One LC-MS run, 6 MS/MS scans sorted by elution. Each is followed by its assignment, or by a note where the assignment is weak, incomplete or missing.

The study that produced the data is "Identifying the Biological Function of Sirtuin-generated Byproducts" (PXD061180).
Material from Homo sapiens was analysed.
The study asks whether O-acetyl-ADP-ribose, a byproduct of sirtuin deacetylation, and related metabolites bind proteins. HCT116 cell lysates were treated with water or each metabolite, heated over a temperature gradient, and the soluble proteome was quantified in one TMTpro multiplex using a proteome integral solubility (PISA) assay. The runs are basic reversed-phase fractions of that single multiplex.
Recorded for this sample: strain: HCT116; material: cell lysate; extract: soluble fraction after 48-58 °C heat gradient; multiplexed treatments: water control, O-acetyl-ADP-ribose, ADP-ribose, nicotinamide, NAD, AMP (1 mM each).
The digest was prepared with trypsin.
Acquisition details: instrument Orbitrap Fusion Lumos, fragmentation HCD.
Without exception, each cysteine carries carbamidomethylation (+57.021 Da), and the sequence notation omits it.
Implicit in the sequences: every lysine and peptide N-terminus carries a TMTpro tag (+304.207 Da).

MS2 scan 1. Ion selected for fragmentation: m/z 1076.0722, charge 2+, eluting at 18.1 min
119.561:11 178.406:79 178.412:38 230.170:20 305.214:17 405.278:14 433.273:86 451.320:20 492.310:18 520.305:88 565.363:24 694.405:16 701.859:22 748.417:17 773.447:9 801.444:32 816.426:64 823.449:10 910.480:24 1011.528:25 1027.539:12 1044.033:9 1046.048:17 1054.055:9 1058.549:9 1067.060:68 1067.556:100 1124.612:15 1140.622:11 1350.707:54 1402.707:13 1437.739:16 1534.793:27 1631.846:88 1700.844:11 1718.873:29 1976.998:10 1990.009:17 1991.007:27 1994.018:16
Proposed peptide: QSPPSPELTSEENK (prob. 0.99)
From protein: Heat shock protein 105 kDa (HSPH1, Q92598)
Location: 553-566
Taxon: Homo sapiens
Order taken from the database: P6-E7
Interpreted peaks: 1067.556 parent-NH3++, 520.305 b2, 1631.846 y12, 433.273 b1, 1067.060 parent-H2O++, 816.426 y12++, 1350.707 y9, 801.444 b5, 1718.873 y13, 1534.793 y11, 1011.528 y6, 910.480 y5, 565.363 y2, 451.320 y1, 492.310 a2, 305.214 cleaved tag, 1437.739 y10, 694.405 y3, 1124.612 y7, 405.278 a1, 1027.539 b7, 1140.622 b8, 1700.844 b13, 823.449 y4, 773.447 a5

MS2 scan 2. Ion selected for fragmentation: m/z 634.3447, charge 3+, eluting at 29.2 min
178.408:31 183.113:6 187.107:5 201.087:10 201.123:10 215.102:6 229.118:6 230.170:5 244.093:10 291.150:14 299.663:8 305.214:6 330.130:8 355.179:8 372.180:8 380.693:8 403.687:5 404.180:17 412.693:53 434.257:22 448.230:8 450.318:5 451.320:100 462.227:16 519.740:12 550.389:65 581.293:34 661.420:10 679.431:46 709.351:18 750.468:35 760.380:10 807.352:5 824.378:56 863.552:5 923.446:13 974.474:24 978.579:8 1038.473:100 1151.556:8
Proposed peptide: EM[+15.9949]QDVDLAEVK (prob. 0.99)
From protein: Protein NDRG1 (NDRG1, Q92597)
Location: 4-14
Taxon: Homo sapiens
Order taken from the database: none
Interpreted peaks: 451.320 y1, 1038.473 b6, 550.389 y2, 824.378 b4, 679.431 y3, 750.468 y4, 581.293 b2, 974.474 b6-CH4SO, 434.257 b1, 709.351 b3, 923.446 b5, 760.380 b4-CH4SO, 661.420 y3-H2O, 201.123 int(DL-CO), 201.087 int(AE), 244.093 int(QD), 1151.556 b7, 978.579 y6, 330.130 int(DVD), 215.102 int(DV), 305.214 cleaved tag, 229.118 int(DL), 187.107 int(DV-CO), 863.552 y5, 807.352 b4-NH3

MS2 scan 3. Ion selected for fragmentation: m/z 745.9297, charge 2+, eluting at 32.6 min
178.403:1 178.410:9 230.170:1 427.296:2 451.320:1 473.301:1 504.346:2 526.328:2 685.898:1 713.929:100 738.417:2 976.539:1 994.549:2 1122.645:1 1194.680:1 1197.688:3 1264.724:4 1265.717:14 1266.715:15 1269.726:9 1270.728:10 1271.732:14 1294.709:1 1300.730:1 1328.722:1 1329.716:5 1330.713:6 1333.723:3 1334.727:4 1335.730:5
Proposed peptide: none found

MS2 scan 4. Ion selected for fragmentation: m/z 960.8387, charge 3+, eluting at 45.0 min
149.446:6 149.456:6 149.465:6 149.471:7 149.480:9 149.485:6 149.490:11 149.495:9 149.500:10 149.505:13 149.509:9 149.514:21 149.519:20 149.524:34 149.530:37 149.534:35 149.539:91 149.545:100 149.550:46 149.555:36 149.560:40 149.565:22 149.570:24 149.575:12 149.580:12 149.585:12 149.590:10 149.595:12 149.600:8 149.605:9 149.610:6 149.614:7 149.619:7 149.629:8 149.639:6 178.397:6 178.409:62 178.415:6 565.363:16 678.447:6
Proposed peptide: IREDLPNLES[+27.9949]SEETEQINK (prob. 0.15); IREDLPNLESS[+27.9949]EETEQINK (prob. 0.15); IREDLPNLESSEET[+27.9949]EQINK (prob. 0.10)
Interpreted peaks (top candidate): 565.363 y2, 678.447 y3

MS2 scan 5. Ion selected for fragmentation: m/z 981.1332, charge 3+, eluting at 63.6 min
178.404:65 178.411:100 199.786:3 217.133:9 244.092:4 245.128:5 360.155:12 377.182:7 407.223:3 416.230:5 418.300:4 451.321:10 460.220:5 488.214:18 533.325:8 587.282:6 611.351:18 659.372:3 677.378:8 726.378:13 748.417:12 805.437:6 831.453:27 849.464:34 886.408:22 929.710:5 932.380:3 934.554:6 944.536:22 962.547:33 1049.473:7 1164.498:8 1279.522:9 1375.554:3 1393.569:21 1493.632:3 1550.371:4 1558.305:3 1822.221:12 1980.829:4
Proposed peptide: LDGSATIPFDQVNDDYCDCK (prob. 0.99)
From protein: Glucosidase 2 subunit beta (PRKCSH, P14314)
Location: 40-59
Taxon: Homo sapiens
Order taken from the database: G3-S4, P8-V12
Interpreted peaks: 849.464 b6, 962.547 b7, 831.453 b6-H2O, 944.536 b7-H2O, 886.408 y4, 1393.569 y8, 488.214 int(PFDQ), 611.351 y2, 726.378 y3, 748.417 b5, 360.155 int(PFD), 451.321 y1, 1279.522 y7, 217.133 int(PF-CO), 1164.498 y6, 533.325 b2, 677.378 b4, 1049.473 y5, 934.554 a7, 587.282 int(PFDQV), 245.128 int(PF), 418.300 b1, 244.092 int(DQ), 659.372 b4-H2O, 1375.554 y8-H2O

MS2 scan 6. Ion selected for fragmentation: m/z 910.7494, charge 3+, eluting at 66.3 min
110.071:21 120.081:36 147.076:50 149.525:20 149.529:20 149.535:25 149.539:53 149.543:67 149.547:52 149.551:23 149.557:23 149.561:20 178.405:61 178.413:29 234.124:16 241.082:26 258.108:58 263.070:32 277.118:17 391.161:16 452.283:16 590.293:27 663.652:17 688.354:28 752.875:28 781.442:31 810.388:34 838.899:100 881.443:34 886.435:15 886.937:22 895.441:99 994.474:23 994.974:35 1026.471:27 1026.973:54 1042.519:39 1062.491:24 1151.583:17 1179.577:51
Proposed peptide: FTLDCTHPVEDGIM[+15.9949]DAANFEQ (prob. 0.99)
From protein: Large ribosomal subunit protein eL22 (RPL22, P35268)
Location: 21-41
Taxon: Homo sapiens
Order taken from the database: T2-D4, C5-T6, P8-V9, M14-D15, A16-E20
Interpreted peaks: 838.899 b12++, 895.441 b13++, 258.108 y2-H2O, 1026.973 b15++ isotope, 1179.577 b7, 147.076 y1, 1042.519 b6, 120.081 Imm-F, 810.388 b11++, 263.070 int(M[+15.9949]D), 781.442 b4, 752.875 b10++, 688.354 b9++, 1026.471 b15++, 590.293 b7++, 886.937 b13-H2O++ isotope, 110.071 Imm-H, 277.118 int(FE), 1151.583 a7, 452.283 b1, 391.161 int(NFE), 886.435 b13-H2O++